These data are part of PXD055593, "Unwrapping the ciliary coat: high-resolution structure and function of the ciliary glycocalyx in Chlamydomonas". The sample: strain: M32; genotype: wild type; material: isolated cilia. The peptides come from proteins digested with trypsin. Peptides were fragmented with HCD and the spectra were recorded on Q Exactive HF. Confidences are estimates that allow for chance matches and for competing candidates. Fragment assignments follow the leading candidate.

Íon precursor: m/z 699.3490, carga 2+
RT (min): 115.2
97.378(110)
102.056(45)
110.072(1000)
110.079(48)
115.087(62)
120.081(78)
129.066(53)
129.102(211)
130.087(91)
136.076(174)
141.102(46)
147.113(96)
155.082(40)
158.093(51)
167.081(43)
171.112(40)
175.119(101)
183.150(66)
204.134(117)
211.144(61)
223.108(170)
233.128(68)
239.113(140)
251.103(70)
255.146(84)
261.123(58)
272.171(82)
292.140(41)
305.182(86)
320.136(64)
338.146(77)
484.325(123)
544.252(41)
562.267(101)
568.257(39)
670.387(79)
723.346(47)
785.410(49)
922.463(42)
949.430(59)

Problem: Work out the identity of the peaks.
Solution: imm(H) (110.072), y1-H2O (129.102), y1-NH3 (130.087), y1 (147.113), a2 (183.150), y2 (204.134), b2 (211.144), int(TH) (239.113), y3 (305.182), y5-H2O (544.252), y5 (562.267), y9 (949.430)

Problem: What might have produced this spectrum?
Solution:
* LPTHTTANPC[Carbamidomethyl]TGK (prob. 99%)

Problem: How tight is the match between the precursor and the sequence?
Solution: Theory gives m/z 699.3457; the error is then +4.7 ppm.

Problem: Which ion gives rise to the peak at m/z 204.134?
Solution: What appears at m/z 204.134 is y2, namely the last 2 residues (GK), charge 1+.

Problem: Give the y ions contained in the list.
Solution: y1, y2, y3, y5 and y9.